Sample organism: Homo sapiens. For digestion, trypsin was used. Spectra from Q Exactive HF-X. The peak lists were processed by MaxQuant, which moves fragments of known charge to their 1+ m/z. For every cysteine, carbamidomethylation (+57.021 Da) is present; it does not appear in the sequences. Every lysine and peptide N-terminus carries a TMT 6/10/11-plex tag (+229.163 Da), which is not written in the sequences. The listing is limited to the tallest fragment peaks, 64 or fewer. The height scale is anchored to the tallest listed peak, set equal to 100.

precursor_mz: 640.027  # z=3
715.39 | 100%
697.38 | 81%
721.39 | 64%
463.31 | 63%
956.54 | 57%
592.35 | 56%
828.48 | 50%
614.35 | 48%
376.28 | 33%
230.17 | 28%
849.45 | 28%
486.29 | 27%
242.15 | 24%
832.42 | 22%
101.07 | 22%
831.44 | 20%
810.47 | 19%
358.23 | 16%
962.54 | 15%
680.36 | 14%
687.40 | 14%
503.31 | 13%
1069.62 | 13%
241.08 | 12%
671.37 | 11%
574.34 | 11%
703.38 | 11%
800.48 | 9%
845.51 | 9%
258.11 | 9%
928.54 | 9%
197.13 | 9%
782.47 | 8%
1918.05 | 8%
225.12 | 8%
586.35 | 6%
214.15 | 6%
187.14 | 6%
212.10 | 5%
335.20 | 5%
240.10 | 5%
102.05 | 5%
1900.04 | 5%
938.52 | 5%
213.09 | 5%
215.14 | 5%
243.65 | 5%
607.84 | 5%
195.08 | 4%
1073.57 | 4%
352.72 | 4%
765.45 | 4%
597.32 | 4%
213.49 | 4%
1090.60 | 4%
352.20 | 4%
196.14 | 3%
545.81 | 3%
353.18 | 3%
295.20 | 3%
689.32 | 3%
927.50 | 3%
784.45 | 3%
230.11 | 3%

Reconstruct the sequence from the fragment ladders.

A neutral mass of 1917.059 Da follows from the precursor at m/z 640.027 with charge 3+.

y-ion ladder, read starting at the C-terminus, from H2O plus a proton (19.018):
y1 376.28: +357.26 = K(+229.16)
y2 463.31: +87.03 = S
y3 592.35: +129.04 = E
y4 721.39: +129.04 = E
y5 849.45: +128.06 = Q
y6 962.54: +113.09 = L/I
y7 1090.60: +128.06 = Q
Taking the last y ion from MH+ leaves 827.47 = unidentified residues

b-ion series, N-terminus onward, starting at 1.007 (a proton):
b1 358.23: +357.22 = Q with the terminal +229.16
b2 486.29: +128.06 = Q
b3 614.35: +128.06 = Q
b4 715.39: +101.04 = T
b5 828.48: +113.09 = L/I
b6 956.54: +128.06 = Q
b7 1069.62: +113.08 = L/I

The match is the peptide QQQTLQLQEESK. Its calculated mass is 1917.057 Da. These steps cannot tell L from I.

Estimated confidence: near certain
Identified fragments: y1 376.28 | y2 463.31 | y3 592.35 | y4 721.39 | y5 849.45 | y6 962.54 | y7 1090.60 | y7 2+ 545.81 | b1 358.23 | b2 486.29 | b3 614.35 | b4 715.39 | b5 828.48 | b6 956.54 | b7 1069.62 | y3-H2O 574.34 | y4-H2O 703.38 | y4-H2O 2+ 352.20 | y5-H2O 831.44 | y5-NH3 832.42 | y7-NH3 1073.57 | b3-NH3 597.32 | b4-H2O 697.38 | b5-H2O 810.47 | b6-H2O 938.52 | a3 586.35 | a4 687.40 | a5 800.48 | a6 928.54 | internal-TL-CO 187.14 | internal-TL-H2O 197.13 | internal-QT-H2O 212.10 | internal-LQ-CO 214.15 | internal-TL 215.14 | internal-QT 230.11 | internal-QE-H2O 240.10 | internal-LQ 242.15 | internal-QE 258.11 | imm. Q 101.07 | imm. E 102.05 | cleaved tag 230.17